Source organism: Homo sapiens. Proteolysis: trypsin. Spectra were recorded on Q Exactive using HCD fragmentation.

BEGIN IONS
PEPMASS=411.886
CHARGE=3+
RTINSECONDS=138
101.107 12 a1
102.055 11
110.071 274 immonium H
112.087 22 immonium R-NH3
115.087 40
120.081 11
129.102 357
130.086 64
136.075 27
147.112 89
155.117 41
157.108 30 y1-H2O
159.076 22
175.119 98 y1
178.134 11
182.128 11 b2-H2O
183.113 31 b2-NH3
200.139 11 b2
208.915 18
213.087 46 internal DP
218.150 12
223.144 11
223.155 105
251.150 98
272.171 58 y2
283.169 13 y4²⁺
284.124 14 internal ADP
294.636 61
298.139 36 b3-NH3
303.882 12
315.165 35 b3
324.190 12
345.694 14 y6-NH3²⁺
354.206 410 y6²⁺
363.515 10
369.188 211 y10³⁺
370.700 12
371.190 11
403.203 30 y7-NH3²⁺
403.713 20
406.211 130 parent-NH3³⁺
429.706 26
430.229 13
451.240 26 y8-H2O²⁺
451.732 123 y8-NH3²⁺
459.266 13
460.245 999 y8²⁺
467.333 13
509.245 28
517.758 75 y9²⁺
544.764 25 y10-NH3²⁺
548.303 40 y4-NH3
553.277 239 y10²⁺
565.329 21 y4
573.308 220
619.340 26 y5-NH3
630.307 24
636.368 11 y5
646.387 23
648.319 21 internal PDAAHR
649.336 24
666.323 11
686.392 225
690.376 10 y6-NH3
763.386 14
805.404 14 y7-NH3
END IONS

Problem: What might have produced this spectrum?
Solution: KADPDAAHRPR (confidence 99%)
Another precursor seems to contribute: HLNQGVR (2+), giving b2 (251.150), y4 (459.266), y5 (573.308), b6 (649.336), y6 (686.392)